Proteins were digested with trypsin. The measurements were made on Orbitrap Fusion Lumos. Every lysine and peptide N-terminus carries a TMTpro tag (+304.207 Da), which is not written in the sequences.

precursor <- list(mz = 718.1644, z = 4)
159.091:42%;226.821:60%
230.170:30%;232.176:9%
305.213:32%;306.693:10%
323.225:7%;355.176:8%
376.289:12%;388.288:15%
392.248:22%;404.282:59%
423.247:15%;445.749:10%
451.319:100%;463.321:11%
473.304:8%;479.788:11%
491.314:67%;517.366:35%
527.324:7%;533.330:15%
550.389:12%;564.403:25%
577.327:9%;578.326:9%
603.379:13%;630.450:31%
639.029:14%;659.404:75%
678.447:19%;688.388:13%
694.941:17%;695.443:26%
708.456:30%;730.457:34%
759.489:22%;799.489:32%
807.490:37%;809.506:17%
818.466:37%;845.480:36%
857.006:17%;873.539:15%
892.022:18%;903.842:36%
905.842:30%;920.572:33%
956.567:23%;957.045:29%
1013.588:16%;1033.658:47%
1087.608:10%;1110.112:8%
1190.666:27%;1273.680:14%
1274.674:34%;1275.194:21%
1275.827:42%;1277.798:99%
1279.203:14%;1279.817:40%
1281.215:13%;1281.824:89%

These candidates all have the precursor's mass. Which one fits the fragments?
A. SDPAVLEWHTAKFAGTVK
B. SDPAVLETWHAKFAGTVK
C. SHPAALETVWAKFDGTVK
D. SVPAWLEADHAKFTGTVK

Chosen: D (SVPAWLEADHAKFTGTVK). Matched b and y ions by option: 5 for A, 5 for B, 5 for C and 15 for D.

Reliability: 99%
Ion assignments: 159.091: imm. W, 305.213: intact tag, 355.176: internal PAW, 392.248: b1, 451.319: y1, 463.321: a2, 473.304: b2-H2O, 491.314: b2, 550.389: y2, 659.404: b4, 694.941: y7^2, 695.443: y7^2 iso1, 708.456: y4, 730.457: y8^2, 809.506: y5, 845.480: b5, 892.022: y11^2, 956.567: y6, 1087.608: b7, 1110.112: b15^2, 1273.680: b9
Likely also present: VLIENLK (2+, m/z 718.97): 517.366: b2, 564.403: y2, 630.450: b3, 678.447: y3, 759.489: b4, 807.490: y4, 873.539: b5, 920.572: y5, 1033.658: y6